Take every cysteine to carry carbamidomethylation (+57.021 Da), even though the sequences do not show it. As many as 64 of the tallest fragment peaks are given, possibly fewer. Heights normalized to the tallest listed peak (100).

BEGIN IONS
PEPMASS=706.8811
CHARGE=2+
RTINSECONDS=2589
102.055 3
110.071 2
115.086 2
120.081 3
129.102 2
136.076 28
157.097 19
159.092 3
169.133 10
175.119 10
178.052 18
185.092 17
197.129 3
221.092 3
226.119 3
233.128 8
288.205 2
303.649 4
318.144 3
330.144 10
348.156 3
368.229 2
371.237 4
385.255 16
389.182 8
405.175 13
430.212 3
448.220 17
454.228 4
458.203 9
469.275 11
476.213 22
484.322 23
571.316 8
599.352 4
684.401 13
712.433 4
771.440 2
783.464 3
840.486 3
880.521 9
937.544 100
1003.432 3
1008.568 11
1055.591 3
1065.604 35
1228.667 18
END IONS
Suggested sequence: SPYGAPQLDVPIR
ID confidence: 0.99
Modified residues: none
Molecular formula: C64H101N17O19
Calculated mass: 1411.7460 Da
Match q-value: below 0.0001
Source protein: Histidinol-phosphate aminotransferase (hisC, A0A9R0U7L1)
Species: Amycolatopsis mediterranei
Order taken from the database: S1-P2
Explained peaks: 937.544 y8, 1065.604 y10, 136.076 imm Y, 484.322 y4, 476.213 b5, 157.097 a2, 1228.667 y11, 185.092 b2, 448.220 a5, 385.255 y3, 405.175 b4, 469.275 y8 2+, 175.119 y1, 330.144 b3-H2O, 169.133 internal VP-CO, 458.203 b5-H2O, 389.182 internal PYGA, 454.228 internal PQLD, 599.352 y5, 712.433 y6, 221.092 internal YG, 348.156 b3, 318.144 internal PYG, 840.486 y7, 197.129 internal VP, 226.119 internal PQ, 288.205 y2, 368.229 y3-NH3

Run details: Sample: Amycolatopsis mediterranei S699. Recorded for this sample: material: cells. Protease used: trypsin. MS instrument: Q Exactive.